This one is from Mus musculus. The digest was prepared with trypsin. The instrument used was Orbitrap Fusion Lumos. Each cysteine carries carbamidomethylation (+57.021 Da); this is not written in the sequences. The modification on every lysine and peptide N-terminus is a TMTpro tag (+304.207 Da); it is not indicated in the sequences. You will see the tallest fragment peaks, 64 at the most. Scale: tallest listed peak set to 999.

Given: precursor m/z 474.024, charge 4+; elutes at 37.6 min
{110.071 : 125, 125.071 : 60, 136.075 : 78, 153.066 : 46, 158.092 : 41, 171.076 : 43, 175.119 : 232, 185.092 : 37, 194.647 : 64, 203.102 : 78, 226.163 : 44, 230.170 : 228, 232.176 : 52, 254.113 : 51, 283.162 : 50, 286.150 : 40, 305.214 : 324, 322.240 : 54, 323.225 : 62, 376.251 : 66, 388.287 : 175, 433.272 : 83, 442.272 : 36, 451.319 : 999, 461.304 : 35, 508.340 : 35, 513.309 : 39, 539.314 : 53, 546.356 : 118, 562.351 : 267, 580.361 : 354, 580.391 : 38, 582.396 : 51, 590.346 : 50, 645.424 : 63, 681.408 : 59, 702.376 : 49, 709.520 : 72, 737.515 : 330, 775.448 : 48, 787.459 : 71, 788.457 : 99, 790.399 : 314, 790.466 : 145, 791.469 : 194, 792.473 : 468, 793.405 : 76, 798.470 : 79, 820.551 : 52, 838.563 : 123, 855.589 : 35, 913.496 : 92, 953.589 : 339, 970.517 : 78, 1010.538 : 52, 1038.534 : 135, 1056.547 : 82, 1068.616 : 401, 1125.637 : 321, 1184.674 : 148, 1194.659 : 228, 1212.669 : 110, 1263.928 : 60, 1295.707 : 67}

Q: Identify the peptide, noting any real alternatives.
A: KTDDGSTEK (99%)

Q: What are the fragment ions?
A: y1 at 451.319, y1++ at 226.163, y2 at 580.361, y3 at 681.408, b1 at 737.515, b2 at 838.563, b3 at 953.589, b4 at 1068.616, b5 at 1125.637, b6 at 1212.669, y2-H2O at 562.351, b2-H2O at 820.551, b6-H2O at 1194.659, b7-H2O at 1295.707, a1 at 709.520, a6 at 1184.674, intact tag at 305.214

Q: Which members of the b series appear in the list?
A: b1, b2, b3, b4, b5 and b6.